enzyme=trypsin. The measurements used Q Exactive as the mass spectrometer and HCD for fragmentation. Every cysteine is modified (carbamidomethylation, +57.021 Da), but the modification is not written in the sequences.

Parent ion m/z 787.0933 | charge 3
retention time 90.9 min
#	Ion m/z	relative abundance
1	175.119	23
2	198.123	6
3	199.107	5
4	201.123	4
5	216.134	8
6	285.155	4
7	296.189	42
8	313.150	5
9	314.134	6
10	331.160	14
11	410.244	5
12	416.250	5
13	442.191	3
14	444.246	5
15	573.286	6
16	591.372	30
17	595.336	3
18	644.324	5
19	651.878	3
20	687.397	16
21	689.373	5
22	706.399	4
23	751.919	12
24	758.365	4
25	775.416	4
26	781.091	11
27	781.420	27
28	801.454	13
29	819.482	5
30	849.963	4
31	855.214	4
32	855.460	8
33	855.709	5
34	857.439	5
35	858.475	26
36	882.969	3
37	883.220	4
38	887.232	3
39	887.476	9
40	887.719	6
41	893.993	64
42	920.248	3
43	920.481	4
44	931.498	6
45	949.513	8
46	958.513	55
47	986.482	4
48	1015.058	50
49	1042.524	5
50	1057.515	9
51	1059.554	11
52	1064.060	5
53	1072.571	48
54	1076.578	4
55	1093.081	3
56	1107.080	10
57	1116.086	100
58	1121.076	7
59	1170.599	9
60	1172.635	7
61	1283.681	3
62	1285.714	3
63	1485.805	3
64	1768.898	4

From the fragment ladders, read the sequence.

Taking the precursor at m/z 787.0933 with its charge of 3+, we get a neutral mass of 2358.258 Da.

y series | from C-terminus | start H2O + H+ (19.018):
y1 175.119: +156.101 = R
y(n) 591.372: +416.253 = residues not identified by this step
y(n) 706.399: +115.027 = D
y(n) 819.482: +113.083 = L/I
y(n) 1076.578: +257.096 = a gap (could be C(+57.02) + P, or E + Q, in either order)
Remaining mass between the last y ion and MH+: 1282.69 = residues not identified by this step

From a start of one proton (1.007), the b ions read from the N-terminal end:
b2 216.134: +215.127 = a gap (could be K + S, in either order)
b3 331.160: +115.026 = D
b4 444.246: +113.086 = L/I
b5 573.286: +129.040 = E
b6 644.324: +71.038 = A
b7 758.365: +114.041 = N
b8 857.439: +99.074 = V
b9 986.482: +129.043 = E
b10 1057.515: +71.033 = A
b11 1170.599: +113.084 = L/I
b12 1283.681: +113.082 = L/I
b(n) 1768.898: +485.217 = residues not identified by this step

So far the sequence reads <gap 215.127>DLEANVEALL<gap 257.096>LD<gap 416.253>R, with masses in place of the unread parts. Read L as L or I.

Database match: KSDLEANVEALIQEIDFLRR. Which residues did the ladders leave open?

KS accounts for the 215.127 gap (calc. 215.127).
QE accounts for the 257.096 gap (calc. 257.101).
FLR accounts for the 416.253 gap (calc. 416.254).
The peptide's calculated mass is 2358.254 Da.

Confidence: 99%
Assignments:
1116.086: y19(2+)
893.993: y15(2+)
958.513: y16(2+)
1015.058: y17(2+)
1072.571: y18(2+)
296.189: y4(2+)
591.372: y4
781.420: precursor-NH3(3+)
858.475: y14(2+)
175.119: y1
687.397: y11(2+)
331.160: b3
801.454: y13(2+)
751.919: y12(2+)
1059.554: y8-NH3
781.091: precursor-H2O(3+)
1107.080: y19-H2O(2+)
1057.515: b10
1170.599: b11
949.513: y16-H2O(2+)
216.134: b2
1172.635: y9-NH3
314.134: b3-NH3
573.286: b5
931.498: y7-NH3
198.123: b2-H2O
444.246: b4
313.150: b3-H2O
416.250: a4
1064.060: y18-NH3(2+)
410.244: y6(2+)
857.439: b8
199.107: b2-NH3
644.324: b6
689.373: y5-NH3
819.482: y6
1076.578: y8
986.482: b9
1768.898: b16
285.155: int(ANV)
849.963: y14-NH3(2+)
758.365: b7
706.399: y5
1285.714: y10-NH3
1093.081: b19(2+)
1283.681: b12
651.878: y10(2+)
1485.805: y12-NH3
595.336: y9(2+)